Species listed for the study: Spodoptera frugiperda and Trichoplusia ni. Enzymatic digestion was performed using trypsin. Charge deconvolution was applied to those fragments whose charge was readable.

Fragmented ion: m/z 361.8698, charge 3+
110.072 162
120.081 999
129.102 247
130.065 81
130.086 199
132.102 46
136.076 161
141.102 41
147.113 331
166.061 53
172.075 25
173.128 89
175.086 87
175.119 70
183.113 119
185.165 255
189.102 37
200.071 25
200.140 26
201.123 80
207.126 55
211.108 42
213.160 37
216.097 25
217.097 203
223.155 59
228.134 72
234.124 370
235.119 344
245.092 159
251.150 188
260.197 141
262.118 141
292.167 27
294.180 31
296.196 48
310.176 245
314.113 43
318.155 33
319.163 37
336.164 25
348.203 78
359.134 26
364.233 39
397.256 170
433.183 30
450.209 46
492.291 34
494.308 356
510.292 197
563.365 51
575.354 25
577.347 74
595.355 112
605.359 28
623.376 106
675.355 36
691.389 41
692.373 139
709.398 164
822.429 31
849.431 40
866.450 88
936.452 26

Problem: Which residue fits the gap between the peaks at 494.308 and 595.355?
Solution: Delta = 101.047; match: threonine (T) (residue mass 101.048).

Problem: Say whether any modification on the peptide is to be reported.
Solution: No, there is none to report.

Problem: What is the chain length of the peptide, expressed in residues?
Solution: It contains 9 residues.

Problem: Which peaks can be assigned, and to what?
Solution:
  147.113 y1
  260.197 y2
  397.256 y3
  494.308 y4
  595.355 y5
  709.398 y6
  228.134 b2
  129.102 y1-H2O
  130.086 y1-NH3
  577.347 y5-H2O
  691.389 y6-H2O
  692.373 y6-NH3
  211.108 b2-NH3
  200.140 a2
  207.126 int(PH-CO)
  216.097 int(NT)
  223.155 int(HL-CO)
  234.124 int(NF-CO)
  235.119 int(PH)
  251.150 int(HL)
  262.118 int(NF)
  318.155 int(TPH-H2O)
  336.164 int(TPH)
  348.203 int(PHL)
  450.209 int(NTPH)
  110.072 H immonium
  120.081 F immonium

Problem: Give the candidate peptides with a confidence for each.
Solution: INFNTPHLK
Posterior probability: 0.99

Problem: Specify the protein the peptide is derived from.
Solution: Pyrimidodiazepine synthase (LOC118272758, A0A9R0D9G5, Spodoptera frugiperda), residues 41 to 49 (shared; other genes: 1).

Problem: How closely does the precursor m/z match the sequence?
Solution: The calculated m/z comes out at 361.8697, for an error of +0.3 ppm.